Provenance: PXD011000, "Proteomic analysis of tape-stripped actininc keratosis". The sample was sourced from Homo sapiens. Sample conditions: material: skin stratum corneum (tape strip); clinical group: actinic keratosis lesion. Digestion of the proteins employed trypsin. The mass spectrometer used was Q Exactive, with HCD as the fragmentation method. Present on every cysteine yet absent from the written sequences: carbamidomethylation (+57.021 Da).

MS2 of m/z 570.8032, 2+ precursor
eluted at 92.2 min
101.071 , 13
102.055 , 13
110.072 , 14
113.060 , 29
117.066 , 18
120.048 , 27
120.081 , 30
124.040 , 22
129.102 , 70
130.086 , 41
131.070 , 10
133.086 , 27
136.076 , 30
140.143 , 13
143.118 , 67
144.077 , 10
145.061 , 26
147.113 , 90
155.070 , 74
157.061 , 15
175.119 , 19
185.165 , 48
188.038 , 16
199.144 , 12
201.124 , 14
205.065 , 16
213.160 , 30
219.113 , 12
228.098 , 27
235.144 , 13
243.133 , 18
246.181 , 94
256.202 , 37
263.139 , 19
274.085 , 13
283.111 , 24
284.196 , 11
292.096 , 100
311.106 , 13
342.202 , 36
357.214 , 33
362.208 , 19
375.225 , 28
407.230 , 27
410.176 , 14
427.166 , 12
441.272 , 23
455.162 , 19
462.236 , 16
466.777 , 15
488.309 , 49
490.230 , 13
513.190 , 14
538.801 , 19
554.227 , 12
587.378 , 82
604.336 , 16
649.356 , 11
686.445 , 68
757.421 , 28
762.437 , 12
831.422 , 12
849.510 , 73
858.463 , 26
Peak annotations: 147.11 y1+ +K, 246.18 y2+ +V, 375.23 y3+ +E, 488.31 y4+ +I, 587.38 y5+ +V, 686.45 y6+ +V, 849.51 y7+ +Y, 145.06 b2+ +SG, 292.10 b3+ +M[Oxidation], 455.16 b4+ +Y, 554.23 b5+ +V, 129.10 y1-H2O+, 130.09 y1-NH3+, 357.21 y3-H2O+, 228.10 b3-CH4SO+, 274.09 b3-H2O+, 490.23 b5-CH4SO+, 831.42 b8-CH4SO+, 117.07 a2+, 427.17 a4+, 538.80 precursor-CH4SO++, 185.17 int VI-CO, 199.14 int VV, 205.07 int GM[Oxidation], 213.16 int VI, 235.14 int YV-CO, 243.13 int IE, 263.14 int YV, 283.11 int M[Oxidation]Y-CO, 311.11 int M[Oxidation]Y, 342.20 int VIE, 362.21 int YVV, 410.18 int M[Oxidation]YV, 441.27 int VVIE, 102.06 immonium E, 136.08 immonium Y
Assignment: SGM[Oxidation]YVVIEVK
Certainty: secure
Mods: oxidation on M3 | Mass error: +1.9 ppm | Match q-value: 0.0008